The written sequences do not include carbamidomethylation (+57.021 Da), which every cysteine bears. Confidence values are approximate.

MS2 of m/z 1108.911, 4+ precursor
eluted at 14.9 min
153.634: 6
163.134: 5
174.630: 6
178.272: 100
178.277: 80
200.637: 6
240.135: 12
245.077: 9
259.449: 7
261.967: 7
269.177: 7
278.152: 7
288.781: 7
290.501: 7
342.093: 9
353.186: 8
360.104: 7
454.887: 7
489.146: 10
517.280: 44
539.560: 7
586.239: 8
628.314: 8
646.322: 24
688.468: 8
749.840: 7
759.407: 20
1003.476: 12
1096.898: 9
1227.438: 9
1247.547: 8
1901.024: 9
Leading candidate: NAKKEDSDEEEDDDSEEDEEDDEDEDEDEDEIEPAAMK
Confidence in the match: weak
Observed mass: 4431.615 Da
Fragment ions:
240.135 int. PAA
278.152 y2
342.093 int. EDD-H2O
360.104 int. EDD
489.146 int. EEDD
517.280 y5
628.314 y6-H2O
646.322 y6
759.407 y7
1003.476 y9
1096.898 b19-NH3 2+
1227.438 b21 2+
1247.547 y11

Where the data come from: Enzyme used for proteolysis: trypsin. Spectra from Orbitrap Fusion Lumos.